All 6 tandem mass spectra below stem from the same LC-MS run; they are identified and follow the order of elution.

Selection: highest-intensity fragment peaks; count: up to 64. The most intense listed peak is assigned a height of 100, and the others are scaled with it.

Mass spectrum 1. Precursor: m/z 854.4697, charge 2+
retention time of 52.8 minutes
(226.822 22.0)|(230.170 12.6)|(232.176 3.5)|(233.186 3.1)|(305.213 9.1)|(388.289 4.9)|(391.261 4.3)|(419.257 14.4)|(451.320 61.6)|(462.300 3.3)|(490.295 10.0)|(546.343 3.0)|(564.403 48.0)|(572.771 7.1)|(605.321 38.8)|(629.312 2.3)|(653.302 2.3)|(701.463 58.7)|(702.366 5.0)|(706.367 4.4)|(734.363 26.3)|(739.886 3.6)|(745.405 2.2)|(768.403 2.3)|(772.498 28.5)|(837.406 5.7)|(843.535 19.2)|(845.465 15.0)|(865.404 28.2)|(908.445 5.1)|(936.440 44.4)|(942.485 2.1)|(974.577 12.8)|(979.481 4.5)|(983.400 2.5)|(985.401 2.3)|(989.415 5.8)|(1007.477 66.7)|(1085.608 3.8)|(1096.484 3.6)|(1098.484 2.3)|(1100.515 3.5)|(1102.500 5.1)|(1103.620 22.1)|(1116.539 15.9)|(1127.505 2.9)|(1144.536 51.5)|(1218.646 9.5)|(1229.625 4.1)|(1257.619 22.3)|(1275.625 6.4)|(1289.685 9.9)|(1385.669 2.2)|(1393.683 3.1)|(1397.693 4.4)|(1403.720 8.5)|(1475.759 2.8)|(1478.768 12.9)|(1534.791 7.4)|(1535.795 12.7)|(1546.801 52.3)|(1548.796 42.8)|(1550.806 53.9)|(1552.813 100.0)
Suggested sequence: (+304.21)-NADEMAAHLK(+304.21)
Confidence: confident
Molecular formula: C61[13C]14H124N16[15N]4O22S; Matched intensity: 62%; Measured neutral mass: 1706.925 Da
Matched peaks:
(226.822 22.0) <unassigned>|(230.170 12.6) <unassigned>|(232.176 3.5) <unassigned>|(233.186 3.1) <unassigned>|(305.213 9.1) <whole tag>|(388.289 4.9) <unassigned>|(391.261 4.3) <a1>|(419.257 14.4) <b1>|(451.320 61.6) <y1>|(462.300 3.3) <a2>|(490.295 10.0) <b2>|(546.343 3.0) <unassigned>|(564.403 48.0) <y2>|(572.771 7.1) <b8(2+)>|(605.321 38.8) <b3>|(629.312 2.3) <b9(2+)>|(653.302 2.3) <unassigned>|(701.463 58.7) <y3>|(702.366 5.0) <unassigned>|(706.367 4.4) <a4>|(734.363 26.3) <b4>|(739.886 3.6) <unassigned>|(745.405 2.2) <unassigned>|(768.403 2.3) <unassigned>|(772.498 28.5) <y4>|(837.406 5.7) <a5>|(843.535 19.2) <y5>|(845.465 15.0) <p-H2O(2+)>|(865.404 28.2) <b5>|(908.445 5.1) <a6>|(936.440 44.4) <b6>|(942.485 2.1) <unassigned>|(974.577 12.8) <y6>|(979.481 4.5) <a7>|(983.400 2.5) <unassigned>|(985.401 2.3) <unassigned>|(989.415 5.8) <unassigned>|(1007.477 66.7) <b7>|(1085.608 3.8) <y7-H2O>|(1096.484 3.6) <unassigned>|(1098.484 2.3) <unassigned>|(1100.515 3.5) <unassigned>|(1102.500 5.1) <unassigned>|(1103.620 22.1) <y7>|(1116.539 15.9) <a8>|(1127.505 2.9) <b8-NH3>|(1144.536 51.5) <b8>|(1218.646 9.5) <y8>|(1229.625 4.1) <a9>|(1257.619 22.3) <b9>|(1275.625 6.4) <unassigned>|(1289.685 9.9) <y9>|(1385.669 2.2) <unassigned>|(1393.683 3.1) <unassigned>|(1397.693 4.4) <unassigned>|(1403.720 8.5) <unassigned>|(1475.759 2.8) <unassigned>|(1478.768 12.9) <unassigned>|(1534.791 7.4) <unassigned>|(1535.795 12.7) <unassigned>|(1546.801 52.3) <unassigned>|(1548.796 42.8) <unassigned>|(1550.806 53.9) <unassigned>|(1552.813 100.0) <unassigned>

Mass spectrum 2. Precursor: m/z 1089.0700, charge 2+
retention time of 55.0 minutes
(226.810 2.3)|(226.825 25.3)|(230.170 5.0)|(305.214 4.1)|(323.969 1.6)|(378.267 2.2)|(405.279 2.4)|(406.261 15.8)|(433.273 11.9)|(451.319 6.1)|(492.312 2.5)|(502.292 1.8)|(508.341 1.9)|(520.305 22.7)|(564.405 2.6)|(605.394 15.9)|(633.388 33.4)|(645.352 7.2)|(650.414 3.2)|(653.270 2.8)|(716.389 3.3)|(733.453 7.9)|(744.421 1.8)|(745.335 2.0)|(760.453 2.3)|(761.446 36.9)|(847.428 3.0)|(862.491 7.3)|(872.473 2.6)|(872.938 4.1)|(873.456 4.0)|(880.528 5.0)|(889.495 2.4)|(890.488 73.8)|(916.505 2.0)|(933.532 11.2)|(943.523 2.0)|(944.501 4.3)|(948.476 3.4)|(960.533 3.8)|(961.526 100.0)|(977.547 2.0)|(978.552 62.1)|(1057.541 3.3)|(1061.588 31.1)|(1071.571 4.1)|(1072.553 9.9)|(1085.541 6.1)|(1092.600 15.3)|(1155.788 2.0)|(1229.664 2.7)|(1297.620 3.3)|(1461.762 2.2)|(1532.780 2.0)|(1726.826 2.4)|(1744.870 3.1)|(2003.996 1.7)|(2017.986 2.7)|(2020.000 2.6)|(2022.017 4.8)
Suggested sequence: (+304.21)-QPDAMTHPDGMQIK(+304.21)
Confidence: fairly confident
Molecular formula: C81[13C]14H155N21[15N]4O28S2; Matched intensity: 16%; Measured neutral mass: 2176.125 Da
Matched peaks:
(226.810 2.3) <unassigned>|(226.825 25.3) <unassigned>|(230.170 5.0) <unassigned>|(305.214 4.1) <whole tag>|(323.969 1.6) <unassigned>|(378.267 2.2) <unassigned>|(405.279 2.4) <a1>|(406.261 15.8) <unassigned>|(433.273 11.9) <b1>|(451.319 6.1) <y1>|(492.312 2.5) <unassigned>|(502.292 1.8) <unassigned>|(508.341 1.9) <unassigned>|(520.305 22.7) <unassigned>|(564.405 2.6) <y2>|(605.394 15.9) <unassigned>|(633.388 33.4) <unassigned>|(645.352 7.2) <b3>|(650.414 3.2) <unassigned>|(653.270 2.8) <unassigned>|(716.389 3.3) <b4>|(733.453 7.9) <unassigned>|(744.421 1.8) <unassigned>|(745.335 2.0) <unassigned>|(760.453 2.3) <unassigned>|(761.446 36.9) <unassigned>|(847.428 3.0) <b5>|(862.491 7.3) <unassigned>|(872.473 2.6) <unassigned>|(872.938 4.1) <y13(2+)>|(873.456 4.0) <unassigned>|(880.528 5.0) <y5>|(889.495 2.4) <unassigned>|(890.488 73.8) <unassigned>|(916.505 2.0) <unassigned>|(933.532 11.2) <unassigned>|(943.523 2.0) <unassigned>|(944.501 4.3) <unassigned>|(948.476 3.4) <b6>|(960.533 3.8) <unassigned>|(961.526 100.0) <unassigned>|(977.547 2.0) <y6-H2O>|(978.552 62.1) <unassigned>|(1057.541 3.3) <a7>|(1061.588 31.1) <unassigned>|(1071.571 4.1) <unassigned>|(1072.553 9.9) <unassigned>|(1085.541 6.1) <b7>|(1092.600 15.3) <y7>|(1155.788 2.0) <unassigned>|(1229.664 2.7) <y8>|(1297.620 3.3) <b9>|(1461.762 2.2) <y10>|(1532.780 2.0) <y11>|(1726.826 2.4) <b13>|(1744.870 3.1) <y13>|(2003.996 1.7) <unassigned>|(2017.986 2.7) <unassigned>|(2020.000 2.6) <unassigned>|(2022.017 4.8) <unassigned>

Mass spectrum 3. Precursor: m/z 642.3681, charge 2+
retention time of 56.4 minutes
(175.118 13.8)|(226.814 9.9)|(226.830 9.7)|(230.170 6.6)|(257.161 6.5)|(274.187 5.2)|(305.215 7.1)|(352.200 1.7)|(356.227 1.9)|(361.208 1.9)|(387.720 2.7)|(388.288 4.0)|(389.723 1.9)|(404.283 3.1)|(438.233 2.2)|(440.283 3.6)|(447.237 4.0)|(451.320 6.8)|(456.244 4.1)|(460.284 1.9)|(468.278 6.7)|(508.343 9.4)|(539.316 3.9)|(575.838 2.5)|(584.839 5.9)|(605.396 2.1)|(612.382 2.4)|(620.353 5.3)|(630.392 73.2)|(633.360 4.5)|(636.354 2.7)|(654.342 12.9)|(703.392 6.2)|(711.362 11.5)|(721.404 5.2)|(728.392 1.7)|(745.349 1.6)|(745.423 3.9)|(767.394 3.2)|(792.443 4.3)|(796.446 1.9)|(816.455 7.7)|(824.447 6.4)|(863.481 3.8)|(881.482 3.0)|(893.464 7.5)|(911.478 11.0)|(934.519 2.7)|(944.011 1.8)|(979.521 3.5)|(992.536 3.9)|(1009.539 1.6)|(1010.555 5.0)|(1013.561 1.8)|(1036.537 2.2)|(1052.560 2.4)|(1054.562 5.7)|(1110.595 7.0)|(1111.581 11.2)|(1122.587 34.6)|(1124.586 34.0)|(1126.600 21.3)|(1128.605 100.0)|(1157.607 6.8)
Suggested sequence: (+304.21)-YADGISVVR
Confidence: confident
Molecular formula: C51[13C]7H95N13[15N]2O17; Matched intensity: 36%; Measured neutral mass: 1282.722 Da
Matched peaks:
(175.118 13.8) <y1>|(226.814 9.9) <unassigned>|(226.830 9.7) <unassigned>|(230.170 6.6) <unassigned>|(257.161 6.5) <y2-NH3>|(274.187 5.2) <y2>|(305.215 7.1) <whole tag>|(352.200 1.7) <unassigned>|(356.227 1.9) <y3-NH3>|(361.208 1.9) <unassigned>|(387.720 2.7) <unassigned>|(388.288 4.0) <unassigned>|(389.723 1.9) <unassigned>|(404.283 3.1) <unassigned>|(438.233 2.2) <unassigned>|(440.283 3.6) <a1>|(447.237 4.0) <unassigned>|(451.320 6.8) <unassigned>|(456.244 4.1) <unassigned>|(460.284 1.9) <y4>|(468.278 6.7) <b1>|(508.343 9.4) <unassigned>|(539.316 3.9) <b2>|(575.838 2.5) <unassigned>|(584.839 5.9) <unassigned>|(605.396 2.1) <unassigned>|(612.382 2.4) <y6-H2O>|(620.353 5.3) <unassigned>|(630.392 73.2) <y6>|(633.360 4.5) <p-H2O(2+)>|(636.354 2.7) <unassigned>|(654.342 12.9) <b3>|(703.392 6.2) <unassigned>|(711.362 11.5) <b4>|(721.404 5.2) <unassigned>|(728.392 1.7) <y7-NH3>|(745.349 1.6) <unassigned>|(745.423 3.9) <y7>|(767.394 3.2) <unassigned>|(792.443 4.3) <unassigned>|(796.446 1.9) <unassigned>|(816.455 7.7) <y8>|(824.447 6.4) <b5>|(863.481 3.8) <unassigned>|(881.482 3.0) <unassigned>|(893.464 7.5) <b6-H2O>|(911.478 11.0) <b6>|(934.519 2.7) <unassigned>|(944.011 1.8) <unassigned>|(979.521 3.5) <unassigned>|(992.536 3.9) <b7-H2O>|(1009.539 1.6) <unassigned>|(1010.555 5.0) <b7>|(1013.561 1.8) <unassigned>|(1036.537 2.2) <unassigned>|(1052.560 2.4) <unassigned>|(1054.562 5.7) <unassigned>|(1110.595 7.0) <unassigned>|(1111.581 11.2) <unassigned>|(1122.587 34.6) <unassigned>|(1124.586 34.0) <unassigned>|(1126.600 21.3) <unassigned>|(1128.605 100.0) <unassigned>|(1157.607 6.8) <unassigned>

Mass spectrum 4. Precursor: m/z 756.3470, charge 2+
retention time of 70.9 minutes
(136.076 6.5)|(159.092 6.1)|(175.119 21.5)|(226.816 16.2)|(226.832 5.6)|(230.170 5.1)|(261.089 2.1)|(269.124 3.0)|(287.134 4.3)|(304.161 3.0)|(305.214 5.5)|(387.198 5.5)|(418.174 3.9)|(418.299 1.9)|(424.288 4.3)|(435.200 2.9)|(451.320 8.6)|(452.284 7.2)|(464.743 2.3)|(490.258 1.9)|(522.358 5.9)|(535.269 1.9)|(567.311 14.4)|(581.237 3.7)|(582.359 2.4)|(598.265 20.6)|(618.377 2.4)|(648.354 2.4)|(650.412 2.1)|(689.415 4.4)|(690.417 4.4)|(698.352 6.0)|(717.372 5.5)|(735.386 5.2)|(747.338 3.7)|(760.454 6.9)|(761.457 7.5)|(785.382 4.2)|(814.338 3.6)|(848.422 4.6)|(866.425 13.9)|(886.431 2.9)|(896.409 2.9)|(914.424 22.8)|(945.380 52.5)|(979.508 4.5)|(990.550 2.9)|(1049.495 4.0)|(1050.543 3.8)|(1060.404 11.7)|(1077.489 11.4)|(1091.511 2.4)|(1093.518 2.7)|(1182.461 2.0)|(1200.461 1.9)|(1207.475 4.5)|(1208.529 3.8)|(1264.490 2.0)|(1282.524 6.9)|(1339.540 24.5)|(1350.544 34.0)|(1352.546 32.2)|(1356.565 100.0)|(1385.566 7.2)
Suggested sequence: (+304.21)-FDMSEYMER
Confidence: confident
Molecular formula: C59[13C]7H99N13[15N]2O21S2; Matched intensity: 39%; Measured neutral mass: 1510.679 Da
Matched peaks:
(136.076 6.5) <Y immonium>|(159.092 6.1) <unassigned>|(175.119 21.5) <y1>|(226.816 16.2) <unassigned>|(226.832 5.6) <unassigned>|(230.170 5.1) <unassigned>|(261.089 2.1) <unassigned>|(269.124 3.0) <unassigned>|(287.134 4.3) <y2-NH3>|(304.161 3.0) <y2>|(305.214 5.5) <whole tag>|(387.198 5.5) <unassigned>|(418.174 3.9) <y3-NH3>|(418.299 1.9) <unassigned>|(424.288 4.3) <a1>|(435.200 2.9) <y3>|(451.320 8.6) <unassigned>|(452.284 7.2) <b1>|(464.743 2.3) <unassigned>|(490.258 1.9) <unassigned>|(522.358 5.9) <unassigned>|(535.269 1.9) <unassigned>|(567.311 14.4) <b2>|(581.237 3.7) <y4-NH3>|(582.359 2.4) <unassigned>|(598.265 20.6) <y4>|(618.377 2.4) <unassigned>|(648.354 2.4) <unassigned>|(650.412 2.1) <unassigned>|(689.415 4.4) <unassigned>|(690.417 4.4) <unassigned>|(698.352 6.0) <b3>|(717.372 5.5) <unassigned>|(735.386 5.2) <unassigned>|(747.338 3.7) <p-H2O(2+)>|(760.454 6.9) <unassigned>|(761.457 7.5) <unassigned>|(785.382 4.2) <b4>|(814.338 3.6) <y6>|(848.422 4.6) <unassigned>|(866.425 13.9) <unassigned>|(886.431 2.9) <a5>|(896.409 2.9) <b5-H2O>|(914.424 22.8) <b5>|(945.380 52.5) <y7>|(979.508 4.5) <unassigned>|(990.550 2.9) <unassigned>|(1049.495 4.0) <a6>|(1050.543 3.8) <unassigned>|(1060.404 11.7) <y8>|(1077.489 11.4) <b6>|(1091.511 2.4) <unassigned>|(1093.518 2.7) <unassigned>|(1182.461 2.0) <unassigned>|(1200.461 1.9) <unassigned>|(1207.475 4.5) <unassigned>|(1208.529 3.8) <b7>|(1264.490 2.0) <unassigned>|(1282.524 6.9) <unassigned>|(1339.540 24.5) <unassigned>|(1350.544 34.0) <unassigned>|(1352.546 32.2) <unassigned>|(1356.565 100.0) <unassigned>|(1385.566 7.2) <unassigned>

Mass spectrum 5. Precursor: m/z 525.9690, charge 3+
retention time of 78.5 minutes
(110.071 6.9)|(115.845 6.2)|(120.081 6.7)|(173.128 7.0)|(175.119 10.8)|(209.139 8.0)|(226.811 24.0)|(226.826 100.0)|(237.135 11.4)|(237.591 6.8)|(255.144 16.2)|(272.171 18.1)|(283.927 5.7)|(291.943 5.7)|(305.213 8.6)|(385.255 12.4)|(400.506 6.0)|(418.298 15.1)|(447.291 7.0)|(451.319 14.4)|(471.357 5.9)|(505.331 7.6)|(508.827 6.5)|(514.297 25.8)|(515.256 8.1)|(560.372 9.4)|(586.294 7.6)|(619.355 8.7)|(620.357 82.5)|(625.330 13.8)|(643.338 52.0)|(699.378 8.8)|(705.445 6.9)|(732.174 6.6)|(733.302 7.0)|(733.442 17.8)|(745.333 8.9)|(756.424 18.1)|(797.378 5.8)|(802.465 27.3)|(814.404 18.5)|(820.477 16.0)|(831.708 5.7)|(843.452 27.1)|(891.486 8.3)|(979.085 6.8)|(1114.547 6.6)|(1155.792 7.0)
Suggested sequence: (+304.21)-LSDISLEELPR
Confidence: confident
Molecular formula: C63[13C]7H119N15[15N]2O23; Matched intensity: 52%; Measured neutral mass: 1574.885 Da
Matched peaks:
(110.071 6.9) <unassigned>|(115.845 6.2) <unassigned>|(120.081 6.7) <unassigned>|(173.128 7.0) <unassigned>|(175.119 10.8) <y1>|(209.139 8.0) <unassigned>|(226.811 24.0) <unassigned>|(226.826 100.0) <unassigned>|(237.135 11.4) <unassigned>|(237.591 6.8) <unassigned>|(255.144 16.2) <y2-NH3>|(272.171 18.1) <y2>|(283.927 5.7) <unassigned>|(291.943 5.7) <unassigned>|(305.213 8.6) <whole tag>|(385.255 12.4) <y3>|(400.506 6.0) <unassigned>|(418.298 15.1) <b1>|(447.291 7.0) <unassigned>|(451.319 14.4) <unassigned>|(471.357 5.9) <unassigned>|(505.331 7.6) <b2>|(508.827 6.5) <unassigned>|(514.297 25.8) <y4>|(515.256 8.1) <unassigned>|(560.372 9.4) <unassigned>|(586.294 7.6) <unassigned>|(619.355 8.7) <unassigned>|(620.357 82.5) <b3>|(625.330 13.8) <y5-H2O>|(643.338 52.0) <y5>|(699.378 8.8) <unassigned>|(705.445 6.9) <a4>|(732.174 6.6) <unassigned>|(733.302 7.0) <unassigned>|(733.442 17.8) <b4>|(745.333 8.9) <unassigned>|(756.424 18.1) <y6>|(797.378 5.8) <unassigned>|(802.465 27.3) <b5-H2O>|(814.404 18.5) <unassigned>|(820.477 16.0) <b5>|(831.708 5.7) <unassigned>|(843.452 27.1) <y7>|(891.486 8.3) <unassigned>|(979.085 6.8) <unassigned>|(1114.547 6.6) <unassigned>|(1155.792 7.0) <unassigned>

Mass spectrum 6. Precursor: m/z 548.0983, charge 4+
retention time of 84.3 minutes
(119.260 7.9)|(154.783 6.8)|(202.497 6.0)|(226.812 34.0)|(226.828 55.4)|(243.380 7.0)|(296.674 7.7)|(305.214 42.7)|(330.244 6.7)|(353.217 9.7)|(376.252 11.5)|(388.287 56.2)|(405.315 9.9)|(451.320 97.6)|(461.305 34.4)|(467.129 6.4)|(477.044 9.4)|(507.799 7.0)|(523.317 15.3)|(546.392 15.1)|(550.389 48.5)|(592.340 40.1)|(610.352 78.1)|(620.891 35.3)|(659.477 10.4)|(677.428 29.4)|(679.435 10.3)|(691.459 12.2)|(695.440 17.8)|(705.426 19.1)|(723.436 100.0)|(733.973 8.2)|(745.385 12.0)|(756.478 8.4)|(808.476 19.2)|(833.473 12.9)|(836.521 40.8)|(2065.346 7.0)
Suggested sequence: (+304.21)-AFSILLK(+304.21)EEVK(+304.21)
Confidence: confident
Molecular formula: C84[13C]21H176N16[15N]6O26; Matched intensity: 68%; Measured neutral mass: 2188.364 Da
Matched peaks:
(119.260 7.9) <unassigned>|(154.783 6.8) <unassigned>|(202.497 6.0) <unassigned>|(226.812 34.0) <unassigned>|(226.828 55.4) <unassigned>|(243.380 7.0) <unassigned>|(296.674 7.7) <unassigned>|(305.214 42.7) <whole tag>|(330.244 6.7) <unassigned>|(353.217 9.7) <unassigned>|(376.252 11.5) <b1>|(388.287 56.2) <unassigned>|(405.315 9.9) <unassigned>|(451.320 97.6) <y1>|(461.305 34.4) <unassigned>|(467.129 6.4) <unassigned>|(477.044 9.4) <unassigned>|(507.799 7.0) <unassigned>|(523.317 15.3) <b2>|(546.392 15.1) <internal-LK(+304.21)>|(550.389 48.5) <y2>|(592.340 40.1) <b3-H2O>|(610.352 78.1) <b3>|(620.891 35.3) <y5(2+)>|(659.477 10.4) <internal-LLK(+304.21)>|(677.428 29.4) <y6(2+)>|(679.435 10.3) <y3>|(691.459 12.2) <b7(2+)>|(695.440 17.8) <a4>|(705.426 19.1) <b4-H2O>|(723.436 100.0) <b4>|(733.973 8.2) <y7(2+)>|(745.385 12.0) <unassigned>|(756.478 8.4) <unassigned>|(808.476 19.2) <y4>|(833.473 12.9) <unassigned>|(836.521 40.8) <b5>|(2065.346 7.0) <unassigned>

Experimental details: The peptides come from proteins digested with trypsin. Measured on Orbitrap Fusion Lumos.